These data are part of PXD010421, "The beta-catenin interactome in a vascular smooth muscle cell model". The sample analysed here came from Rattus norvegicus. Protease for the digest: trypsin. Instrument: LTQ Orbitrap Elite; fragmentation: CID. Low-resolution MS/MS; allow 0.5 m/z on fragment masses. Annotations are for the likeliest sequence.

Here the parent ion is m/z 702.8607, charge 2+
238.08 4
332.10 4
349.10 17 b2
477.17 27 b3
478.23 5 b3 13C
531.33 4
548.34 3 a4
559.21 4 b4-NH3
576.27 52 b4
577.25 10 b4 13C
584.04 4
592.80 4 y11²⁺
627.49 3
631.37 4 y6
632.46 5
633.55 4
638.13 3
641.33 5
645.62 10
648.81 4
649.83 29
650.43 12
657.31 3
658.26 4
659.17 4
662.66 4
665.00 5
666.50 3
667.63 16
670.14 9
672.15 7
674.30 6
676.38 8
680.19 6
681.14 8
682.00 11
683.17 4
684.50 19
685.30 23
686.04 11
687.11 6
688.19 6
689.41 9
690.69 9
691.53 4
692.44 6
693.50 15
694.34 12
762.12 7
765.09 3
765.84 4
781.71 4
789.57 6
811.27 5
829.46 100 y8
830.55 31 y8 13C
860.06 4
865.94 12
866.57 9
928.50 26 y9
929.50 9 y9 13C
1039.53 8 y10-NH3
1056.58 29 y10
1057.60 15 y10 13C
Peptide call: [+57.0215]-YQQVPTDALANK
Confidence: very likely, 90%
Lower-ranked matches: none in contention
Modified residues: carbamidomethylation on the N-terminus
Formula: C61H97N17O21
Precursor mass error: +1.7 ppm
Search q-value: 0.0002
Observed mass: 1403.707 Da
Residues whose order the peaks leave open: P5-T6, D7-K12